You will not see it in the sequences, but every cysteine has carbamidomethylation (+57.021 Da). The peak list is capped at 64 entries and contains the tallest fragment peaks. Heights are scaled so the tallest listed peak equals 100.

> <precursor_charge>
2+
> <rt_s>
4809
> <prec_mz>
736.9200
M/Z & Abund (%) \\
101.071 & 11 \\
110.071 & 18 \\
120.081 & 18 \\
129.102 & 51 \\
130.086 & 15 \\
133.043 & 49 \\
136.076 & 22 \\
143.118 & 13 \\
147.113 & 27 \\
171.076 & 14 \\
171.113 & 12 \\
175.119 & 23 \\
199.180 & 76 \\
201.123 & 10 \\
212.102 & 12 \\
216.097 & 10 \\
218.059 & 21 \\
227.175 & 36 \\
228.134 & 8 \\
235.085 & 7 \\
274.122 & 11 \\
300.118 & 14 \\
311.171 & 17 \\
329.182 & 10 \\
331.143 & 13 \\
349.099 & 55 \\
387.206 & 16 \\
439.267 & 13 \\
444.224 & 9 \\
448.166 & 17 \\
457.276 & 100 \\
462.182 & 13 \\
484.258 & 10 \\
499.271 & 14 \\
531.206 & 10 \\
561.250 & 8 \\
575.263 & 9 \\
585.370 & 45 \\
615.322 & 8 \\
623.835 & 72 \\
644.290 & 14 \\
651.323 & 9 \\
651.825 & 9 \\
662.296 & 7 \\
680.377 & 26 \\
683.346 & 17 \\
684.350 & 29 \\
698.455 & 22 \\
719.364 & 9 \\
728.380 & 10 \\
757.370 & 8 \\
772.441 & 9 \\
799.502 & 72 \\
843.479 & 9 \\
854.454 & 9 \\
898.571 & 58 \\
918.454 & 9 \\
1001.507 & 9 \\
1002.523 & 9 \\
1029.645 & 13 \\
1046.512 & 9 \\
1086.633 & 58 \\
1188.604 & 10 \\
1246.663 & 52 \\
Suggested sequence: ILCGMVTIKPNVK (firm, 99%)
Formula: C65H117N17O17S2 | Monoisotopic mass: 1471.8255 Da | Mass error: -0.0 ppm | Intensity explained: 71% | Cleavages seen: 10 of 12 | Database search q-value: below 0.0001 | Precursor neutral mass: 1471.825 Da | Order not fixed by the main ion series: P10-V12
Peak identities: 129.102 y1-H2O | 130.086 y1-NH3 | 133.043 imm(C(cam)) | 147.113 y1 | 199.180 a2 | 201.123 int. VT | 212.102 int. PN | 218.059 int. CG | 227.175 b2 | 274.122 int. LC | 311.171 int. PNV | 331.143 int. LCG | 349.099 int. CGM | 387.206 b3 | 439.267 y4-H2O | 444.224 b4 | 448.166 int. CGMV | 457.276 y4 | 462.182 int. LCGM | 575.263 b5 | 585.370 y5 | 615.322 y11-NH3++ | 623.835 y11++ | 680.377 y12++ | 698.455 y6 | 757.370 b7-H2O | 799.502 y7 | 898.571 y8 | 1086.633 y10 | 1246.663 y11

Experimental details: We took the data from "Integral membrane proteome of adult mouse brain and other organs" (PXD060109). Organism: Mus musculus. Sample conditions: genotype: wild type; material: lung; extract: integral membrane fraction (carbonate-extracted); time: adult. Protease: trypsin.